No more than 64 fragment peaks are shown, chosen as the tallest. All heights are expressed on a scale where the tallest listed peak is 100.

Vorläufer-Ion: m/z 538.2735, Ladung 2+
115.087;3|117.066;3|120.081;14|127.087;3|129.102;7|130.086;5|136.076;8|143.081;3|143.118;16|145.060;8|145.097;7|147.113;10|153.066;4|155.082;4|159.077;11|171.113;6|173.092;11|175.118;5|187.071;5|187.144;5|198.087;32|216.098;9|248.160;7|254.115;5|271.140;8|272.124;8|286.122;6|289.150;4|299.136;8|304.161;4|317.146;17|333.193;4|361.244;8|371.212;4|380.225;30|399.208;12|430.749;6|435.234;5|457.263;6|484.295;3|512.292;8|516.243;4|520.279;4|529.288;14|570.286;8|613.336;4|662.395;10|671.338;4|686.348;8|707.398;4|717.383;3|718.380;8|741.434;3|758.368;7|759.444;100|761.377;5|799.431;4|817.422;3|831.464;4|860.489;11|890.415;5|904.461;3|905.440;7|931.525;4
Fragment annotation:
a2	143.118
immonium F	120.081
y1	147.113
y5	570.286
y8	905.440
y1-H2O	129.102
y7	758.368
b2	171.113
y1-NH3	130.086
y6	671.338
Sequence: GIFSTPDNPK
P(correct): 0.85
Could also be: none found
Formula: C48H74N12O16; Calculated monoisotopic mass: 1074.5346 Da; Precursor mass error: -2.0 ppm; Intensity explained: 15%; Cleavages seen: 5 of 9; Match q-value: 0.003; Cleavage: one end was not made by the enzyme; Order not fixed by the main ion series: G1-I2, P6-P9

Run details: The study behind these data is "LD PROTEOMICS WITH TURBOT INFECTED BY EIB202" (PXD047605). Sample organism: Scophthalmus maximus. Sample details: material: liver lipid droplets; time: 48 hours post-injection; treatment: PBS injection (control). Digestion was done with trypsin. Mass spectrometer Q Exactive HF, fragmentation HCD.